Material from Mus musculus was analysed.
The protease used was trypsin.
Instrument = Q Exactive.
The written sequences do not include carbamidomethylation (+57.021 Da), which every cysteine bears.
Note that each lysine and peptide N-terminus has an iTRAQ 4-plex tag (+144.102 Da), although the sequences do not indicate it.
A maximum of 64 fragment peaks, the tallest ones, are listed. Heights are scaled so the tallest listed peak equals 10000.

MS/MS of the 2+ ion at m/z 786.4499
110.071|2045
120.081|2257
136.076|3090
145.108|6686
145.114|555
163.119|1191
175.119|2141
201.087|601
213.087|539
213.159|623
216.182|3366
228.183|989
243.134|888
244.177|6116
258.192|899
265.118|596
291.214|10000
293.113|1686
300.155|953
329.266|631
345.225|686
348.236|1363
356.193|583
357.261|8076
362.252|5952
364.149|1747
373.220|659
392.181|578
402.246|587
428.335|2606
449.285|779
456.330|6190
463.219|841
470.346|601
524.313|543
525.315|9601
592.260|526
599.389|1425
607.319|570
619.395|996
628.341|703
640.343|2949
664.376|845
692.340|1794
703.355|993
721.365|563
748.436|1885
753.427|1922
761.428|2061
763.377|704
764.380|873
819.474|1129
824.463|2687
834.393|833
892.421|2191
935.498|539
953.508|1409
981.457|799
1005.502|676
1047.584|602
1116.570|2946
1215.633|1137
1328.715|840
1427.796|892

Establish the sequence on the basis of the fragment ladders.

Neutral precursor mass: 1570.885 Da, from m/z 786.4499 at charge 2+.

y ladder, starting at 19.018 for water plus a proton, read from the C-terminus:
y1 291.214: +272.196 = K(+144.10)
y2 362.252: +71.038 = A
y3 525.315: +163.063 = Y
y4 640.343: +115.028 = D
y5 753.427: +113.084 = L/I
y6 824.463: +71.036 = A
y7 953.508: +129.045 = E
y8 1116.570: +163.062 = Y
y9 1215.633: +99.063 = V
y10 1328.715: +113.082 = L/I
How far from the last y ion to MH+? 243.18 = V with the terminal +144.10

b series (read from the N-terminus; start 1.007, a proton):
b1 244.177: +243.170 = V with the terminal +144.10
b2 357.261: +113.084 = L/I
b3 456.330: +99.069 = V
b4 619.395: +163.065 = Y
b5 748.436: +129.041 = E
b6 819.474: +71.038 = A
b8 1047.584: +228.110 = a mass that would fit D + L/I, or E + V, or M + P
Subtract the last b ion from the whole peptide (MH+, less water): 506.30 = a gap (residues unknown)

The peptide assignment is VLVYEALDYAK, for which the calculated mass is 1570.885 Da. The mass differences alone cannot distinguish L from I.

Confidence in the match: 0.99
Peaks accounted for: 291.214 is y1; 362.252 is y2; 525.315 is y3; 640.343 is y4; 753.427 is y5; 824.463 is y6; 953.508 is y7; 1116.570 is y8; 1215.633 is y9; 1328.715 is y10; 244.177 is b1; 357.261 is b2; 456.330 is b3; 619.395 is b4; 748.436 is b5; 819.474 is b6; 1047.584 is b8; 345.225 is y2-NH3; 935.498 is y7-H2O; 216.182 is a1; 329.266 is a2; 428.335 is a3; 201.087 is internal-EA; 213.159 is internal-LV; 265.118 is internal-YE-CO; 293.113 is internal-YE; 300.155 is internal-ALD; 364.149 is internal-YEA; 392.181 is internal-VYE; 463.219 is internal-VYEA; 136.076 is immonium Y; 145.108 is intact tag